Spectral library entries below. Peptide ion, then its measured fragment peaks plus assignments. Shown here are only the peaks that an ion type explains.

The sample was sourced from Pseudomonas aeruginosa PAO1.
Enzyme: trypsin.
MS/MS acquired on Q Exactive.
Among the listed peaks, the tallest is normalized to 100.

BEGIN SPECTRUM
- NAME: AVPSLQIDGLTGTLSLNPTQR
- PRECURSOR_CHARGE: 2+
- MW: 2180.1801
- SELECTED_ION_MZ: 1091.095
# peak_mz,RelativeIntensity,assignment
167.081,11,internal PS-18
175.119,8,y(1)
185.092,12,internal PS
242.150,11,internal LQ
280.166,28,internal PSL-18
298.176,21,internal PSL
426.234,95,internal PSLQ
501.275,54,y(4)
539.317,28,internal PSLQI
598.287,9,y(5)-17
615.316,49,y(5)
728.405,13,y(6)
815.431,48,y(7)
928.521,12,y(8)
1006.047,27,y(19)^2
1086.592,55,y(10)
1187.632,100,y(11)
1300.740,20,y(12)
1357.737,83,y(13)
1472.772,90,y(14)
1585.862,65,y(15)
1713.933,48,y(16)
END SPECTRUM
Confidence: very strong

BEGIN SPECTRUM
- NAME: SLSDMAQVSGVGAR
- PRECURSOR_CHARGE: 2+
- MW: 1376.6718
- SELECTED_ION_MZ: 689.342
# peak_mz,RelativeIntensity,assignment
173.128,63,a(2)
175.119,15,y(1)
201.123,26,b(2)
385.170,19,b(4)-18
546.299,31,y(6)
645.371,52,y(7)
773.420,26,y(8)
844.460,100,y(9)
975.502,26,y(10)
END SPECTRUM
Confidence: very strong